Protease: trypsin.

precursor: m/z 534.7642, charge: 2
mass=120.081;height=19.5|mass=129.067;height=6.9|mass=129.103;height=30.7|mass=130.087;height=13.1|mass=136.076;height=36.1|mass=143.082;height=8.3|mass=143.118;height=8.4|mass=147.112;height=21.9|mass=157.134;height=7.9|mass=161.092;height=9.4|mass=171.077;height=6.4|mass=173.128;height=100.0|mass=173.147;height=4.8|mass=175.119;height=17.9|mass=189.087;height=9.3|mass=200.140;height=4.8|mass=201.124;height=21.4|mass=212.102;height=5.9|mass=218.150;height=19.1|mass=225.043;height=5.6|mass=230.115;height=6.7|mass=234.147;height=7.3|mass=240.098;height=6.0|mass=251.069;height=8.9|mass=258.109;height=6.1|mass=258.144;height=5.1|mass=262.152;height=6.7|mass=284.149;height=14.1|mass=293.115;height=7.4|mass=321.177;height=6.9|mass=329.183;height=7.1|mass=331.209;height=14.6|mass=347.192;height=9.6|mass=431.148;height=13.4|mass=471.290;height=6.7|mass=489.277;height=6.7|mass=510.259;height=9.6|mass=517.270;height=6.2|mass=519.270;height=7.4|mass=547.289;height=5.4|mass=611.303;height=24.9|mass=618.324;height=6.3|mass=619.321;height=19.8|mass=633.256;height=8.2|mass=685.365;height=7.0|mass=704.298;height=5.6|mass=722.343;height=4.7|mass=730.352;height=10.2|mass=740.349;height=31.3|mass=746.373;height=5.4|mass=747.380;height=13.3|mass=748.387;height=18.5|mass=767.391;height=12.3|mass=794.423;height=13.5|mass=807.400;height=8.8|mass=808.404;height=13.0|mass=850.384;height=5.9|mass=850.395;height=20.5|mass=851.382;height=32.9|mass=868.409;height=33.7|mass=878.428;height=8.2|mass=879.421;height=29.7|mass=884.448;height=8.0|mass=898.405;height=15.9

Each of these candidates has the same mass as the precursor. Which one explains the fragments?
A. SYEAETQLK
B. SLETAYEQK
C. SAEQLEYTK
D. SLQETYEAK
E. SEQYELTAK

D fits best.

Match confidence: firm, 99%
Fragment matches: 147.112 (y1), 218.150 (y2), 347.192 (y3), 510.259 (y4), 611.303 (y5), 740.349 (y6), 868.409 (y7), 201.124 (b2), 329.183 (b3), 722.343 (b6), 851.382 (b7), 129.103 (y1-H2O), 130.087 (y1-NH3), 200.140 (y2-H2O), 850.395 (y7-H2O), 173.128 (a2), 230.115 (int QE-CO), 240.098 (int QE-H2O), 258.109 (int QE), 293.115 (int YE), 136.076 (immonium Y)